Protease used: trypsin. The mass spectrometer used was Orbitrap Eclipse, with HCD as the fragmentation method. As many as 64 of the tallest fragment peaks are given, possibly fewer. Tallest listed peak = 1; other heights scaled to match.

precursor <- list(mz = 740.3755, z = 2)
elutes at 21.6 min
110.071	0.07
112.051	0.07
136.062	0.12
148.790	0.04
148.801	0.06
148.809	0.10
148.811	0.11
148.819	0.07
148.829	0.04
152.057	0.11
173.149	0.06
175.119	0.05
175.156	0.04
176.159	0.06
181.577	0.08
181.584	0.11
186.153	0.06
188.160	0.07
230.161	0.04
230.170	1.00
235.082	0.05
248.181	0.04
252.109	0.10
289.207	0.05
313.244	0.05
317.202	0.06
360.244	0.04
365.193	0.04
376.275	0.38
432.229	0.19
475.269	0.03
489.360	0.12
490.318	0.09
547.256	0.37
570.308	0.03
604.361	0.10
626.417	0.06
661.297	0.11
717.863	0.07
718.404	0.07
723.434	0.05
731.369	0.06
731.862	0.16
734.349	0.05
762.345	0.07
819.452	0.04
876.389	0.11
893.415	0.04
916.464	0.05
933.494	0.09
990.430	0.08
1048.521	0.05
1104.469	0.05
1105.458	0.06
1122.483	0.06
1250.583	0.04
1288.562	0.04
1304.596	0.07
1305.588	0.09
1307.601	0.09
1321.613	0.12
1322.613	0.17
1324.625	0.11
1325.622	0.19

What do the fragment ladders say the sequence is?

The precursor m/z of 740.3755 at charge 2+ translates to a neutral mass of 1478.736 Da.

y ions in order from the C-terminus, measured from water plus a proton (19.018):
y1 376.275: +357.257 = K(+229.16)
y2 490.318: +114.043 = N
y3 604.361: +114.043 = N
y4 718.404: +114.043 = N
y5 819.452: +101.048 = T
y6 933.494: +114.042 = N
y7 1048.521: +115.027 = D
Mass difference, last y ion to MH+: 431.22 = a gap that may be A + M, or D + S, after taking off the terminal +229.16 (this step gives no order)

Reading the b ions from the N-terminus, with a proton (1.007) as the start:
b1 317.202: +316.195 = S with the terminal +229.16
b2 432.229: +115.027 = D
b3 547.256: +115.027 = D
b4 661.297: +114.041 = N
b5 762.345: +101.048 = T
b6 876.389: +114.044 = N
b7 990.430: +114.041 = N
b8 1104.469: +114.039 = N
From the last b ion to the whole peptide (MH+ - H2O): 357.26 = K(+229.16)

Answer: the peptide is (+229.16)-SDDNTNNNK(+229.16), with calculated mass 1478.737 Da.

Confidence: 0.99
Interpreted peaks:
cleaved tag 230.170
y1 376.275
b3 547.256
b2 432.229
p-NH3++ 731.862
b4 661.297
b6 876.389
y3 604.361
y2 490.318
y6 933.494
b7 990.430
b5 762.345
y4 718.404
p-H2O++ 731.369
b1 317.202
y6-NH3 916.464
a5 734.349
b8 1104.469
y7 1048.521
a1 289.207
y5 819.452